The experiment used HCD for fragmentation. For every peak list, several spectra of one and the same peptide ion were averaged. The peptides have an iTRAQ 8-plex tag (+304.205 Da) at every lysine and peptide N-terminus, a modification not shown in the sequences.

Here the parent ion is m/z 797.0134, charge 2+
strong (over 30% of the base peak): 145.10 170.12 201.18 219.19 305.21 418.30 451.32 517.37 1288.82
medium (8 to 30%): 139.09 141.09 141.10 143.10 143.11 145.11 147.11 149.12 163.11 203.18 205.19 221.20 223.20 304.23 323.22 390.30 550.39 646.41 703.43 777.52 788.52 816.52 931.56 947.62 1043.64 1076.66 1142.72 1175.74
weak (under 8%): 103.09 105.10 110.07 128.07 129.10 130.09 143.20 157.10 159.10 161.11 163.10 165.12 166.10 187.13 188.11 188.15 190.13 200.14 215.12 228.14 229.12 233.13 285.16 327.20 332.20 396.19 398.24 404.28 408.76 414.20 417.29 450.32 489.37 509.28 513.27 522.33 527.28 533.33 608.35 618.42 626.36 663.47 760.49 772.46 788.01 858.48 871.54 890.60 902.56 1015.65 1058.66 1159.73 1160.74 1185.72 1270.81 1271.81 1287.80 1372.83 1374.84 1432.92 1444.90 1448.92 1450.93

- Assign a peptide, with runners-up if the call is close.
  * IVEGINLVK (0.99)

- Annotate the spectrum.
  * 418.30 = b1
* 451.32 = y1
* 305.21 = tag ion
* 517.37 = b2
* 646.41 = b3
* 1175.74 = y8
* 703.43 = b4
* 1043.64 = b7
* 390.30 = a1
* 550.39 = y2
* 816.52 = b5
* 1142.72 = b8
* 947.62 = y6
* 777.52 = y4
* 1076.66 = y7
* 788.52 = a5
* 663.47 = y3
* 489.37 = a2
* 285.16 = int GIN
* 618.42 = a3
* 414.20 = int EGIN
* 1015.65 = a7
* 398.24 = int GINL
* 890.60 = y5
* 1058.66 = y7-18
* 327.20 = int NLV
* 788.01 = p-18^2
* 760.49 = y4-17

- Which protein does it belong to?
  Large ribosomal subunit protein uL24 (rplX, P60624), residues 35 to 43.